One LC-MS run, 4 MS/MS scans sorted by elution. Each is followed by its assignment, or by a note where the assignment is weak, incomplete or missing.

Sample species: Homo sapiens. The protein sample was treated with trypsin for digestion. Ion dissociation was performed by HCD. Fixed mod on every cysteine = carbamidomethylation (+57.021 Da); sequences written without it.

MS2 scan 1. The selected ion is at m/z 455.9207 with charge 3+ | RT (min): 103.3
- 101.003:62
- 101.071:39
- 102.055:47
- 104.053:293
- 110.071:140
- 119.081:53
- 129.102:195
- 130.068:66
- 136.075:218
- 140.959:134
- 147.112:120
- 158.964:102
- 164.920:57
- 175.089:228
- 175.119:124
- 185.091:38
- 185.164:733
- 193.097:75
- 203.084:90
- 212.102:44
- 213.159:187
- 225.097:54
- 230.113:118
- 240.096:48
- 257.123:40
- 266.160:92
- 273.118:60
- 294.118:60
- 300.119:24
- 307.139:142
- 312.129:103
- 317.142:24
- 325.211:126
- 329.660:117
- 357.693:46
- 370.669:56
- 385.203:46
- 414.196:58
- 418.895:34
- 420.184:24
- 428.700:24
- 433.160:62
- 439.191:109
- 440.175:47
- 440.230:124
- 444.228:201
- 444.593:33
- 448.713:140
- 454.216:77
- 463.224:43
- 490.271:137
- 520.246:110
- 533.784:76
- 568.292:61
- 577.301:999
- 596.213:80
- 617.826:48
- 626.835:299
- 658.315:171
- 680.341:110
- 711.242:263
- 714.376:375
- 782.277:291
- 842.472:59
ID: LVSSHKPVQNQ(deam)K [45%]; or LVSSHKPVQ(deam)NQK [40%]; or LVSSHKPVQN(deam)QK [10%]
Same sequence; the site is what is uncertain.
Labelled peaks (best match):
  101.071 immonium Q
  110.071 immonium H
  129.102 y1-18
  130.068 y2-17^2+
  147.112 y1
  185.164 a2
  213.159 b2
  225.097 int SH
  266.160 int HK
  294.118 int SSH-18
  312.129 int SSH
  357.693 y6^2+
  385.203 y10^3+
  490.271 y8^2+
  533.784 y9^2+
  568.292 y10-18^2+
  577.301 y10^2+
  617.826 y11-18^2+
  626.835 y11^2+
  714.376 y6
  842.472 y7

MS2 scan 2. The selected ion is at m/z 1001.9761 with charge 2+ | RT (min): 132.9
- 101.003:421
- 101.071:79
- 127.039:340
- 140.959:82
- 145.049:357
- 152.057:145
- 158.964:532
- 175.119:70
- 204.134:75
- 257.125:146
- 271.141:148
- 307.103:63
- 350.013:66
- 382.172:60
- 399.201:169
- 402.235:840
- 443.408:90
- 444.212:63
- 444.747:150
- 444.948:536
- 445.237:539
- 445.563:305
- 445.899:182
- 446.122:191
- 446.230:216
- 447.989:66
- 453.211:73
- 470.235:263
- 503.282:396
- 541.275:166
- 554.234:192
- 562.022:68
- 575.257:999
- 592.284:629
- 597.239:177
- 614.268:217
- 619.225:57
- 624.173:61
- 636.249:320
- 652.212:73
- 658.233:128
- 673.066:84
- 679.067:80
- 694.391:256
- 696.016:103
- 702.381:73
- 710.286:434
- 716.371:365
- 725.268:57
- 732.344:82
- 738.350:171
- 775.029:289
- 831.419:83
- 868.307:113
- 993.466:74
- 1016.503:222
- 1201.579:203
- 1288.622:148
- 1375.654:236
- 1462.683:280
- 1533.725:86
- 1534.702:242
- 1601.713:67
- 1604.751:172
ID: AAQQAASSSGQGQQ(deam)AQTPTGK [90%]; or AAQQAASSSGQGQ(deam)QAQTPTGK [5%]
Same sequence; the site is what is uncertain.
Chemical formula: C79H131N27O34 | Calculated monoisotopic mass: 2001.9352 Da
Labelled peaks (best match):
  101.071 immonium Q
  204.134 y2
  271.141 b3
  382.172 b4-17
  399.201 b4
  402.235 y4
  453.211 b5-17
  470.235 b5
  503.282 y5
  541.275 b6
  592.284 y12-18^2+
  702.381 y7
  831.419 y8
  993.466 parent-17^2+
  1016.503 y10
  1201.579 y12
  1288.622 y13
  1375.654 y14
  1462.683 y15
  1533.725 y16
  1601.713 b17
  1604.751 y17

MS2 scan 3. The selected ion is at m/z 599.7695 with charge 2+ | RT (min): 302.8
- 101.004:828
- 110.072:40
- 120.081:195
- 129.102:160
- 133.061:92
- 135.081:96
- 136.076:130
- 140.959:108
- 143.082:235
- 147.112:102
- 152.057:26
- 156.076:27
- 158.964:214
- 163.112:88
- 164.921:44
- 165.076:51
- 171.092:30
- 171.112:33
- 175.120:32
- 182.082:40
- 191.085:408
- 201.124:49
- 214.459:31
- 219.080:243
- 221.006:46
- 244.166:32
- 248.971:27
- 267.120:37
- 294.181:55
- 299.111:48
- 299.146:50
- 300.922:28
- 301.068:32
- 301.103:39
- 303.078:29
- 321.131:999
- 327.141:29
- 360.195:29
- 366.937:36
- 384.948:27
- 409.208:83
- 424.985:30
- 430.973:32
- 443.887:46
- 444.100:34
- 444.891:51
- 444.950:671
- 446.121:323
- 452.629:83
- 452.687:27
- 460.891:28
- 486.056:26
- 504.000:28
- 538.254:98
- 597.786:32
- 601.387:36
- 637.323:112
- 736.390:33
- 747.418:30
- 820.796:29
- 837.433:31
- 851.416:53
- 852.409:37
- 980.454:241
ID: SMQ(deam)DVVEDFK [99%]
Chemical formula: C51H79N11O20S | Calculated monoisotopic mass: 1197.5224 Da
Labelled peaks:
  120.081 immonium F
  129.102 y1-18
  147.112 y1
  191.085 a2
  219.080 b2
  294.181 y2
  409.208 y3
  446.121 b4-17
  538.254 y4
  637.323 y5
  736.390 y6
  851.416 y7
  980.454 y8

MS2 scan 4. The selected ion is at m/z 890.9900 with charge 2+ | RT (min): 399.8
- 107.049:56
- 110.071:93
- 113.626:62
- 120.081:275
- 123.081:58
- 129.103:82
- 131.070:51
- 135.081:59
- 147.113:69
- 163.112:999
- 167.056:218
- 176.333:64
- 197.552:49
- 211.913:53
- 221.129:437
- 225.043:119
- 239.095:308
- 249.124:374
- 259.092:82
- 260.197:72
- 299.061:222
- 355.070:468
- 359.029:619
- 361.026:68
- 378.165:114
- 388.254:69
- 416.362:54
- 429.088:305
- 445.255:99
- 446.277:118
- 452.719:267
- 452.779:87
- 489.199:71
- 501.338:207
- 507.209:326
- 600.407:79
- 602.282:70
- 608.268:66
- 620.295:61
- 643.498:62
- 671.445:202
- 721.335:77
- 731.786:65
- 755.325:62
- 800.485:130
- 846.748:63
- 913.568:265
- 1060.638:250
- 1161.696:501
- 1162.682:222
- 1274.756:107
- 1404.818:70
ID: TFEEITFLEAVIQLK [99%]
Chemical formula: C84H133N17O25 | Calculated monoisotopic mass: 1779.9659 Da
Labelled peaks:
  120.081 immonium F
  129.103 y1-18
  147.113 y1
  221.129 a2
  249.124 b2
  259.092 int EE
  260.197 y2
  378.165 b3
  388.254 y3
  489.199 b4-18
  501.338 y4
  507.209 b4
  600.407 y5
  602.282 b5-18
  620.295 b5
  671.445 y6
  721.335 b6
  800.485 y7
  913.568 y8
  1060.638 y9
  1161.696 y10
  1274.756 y11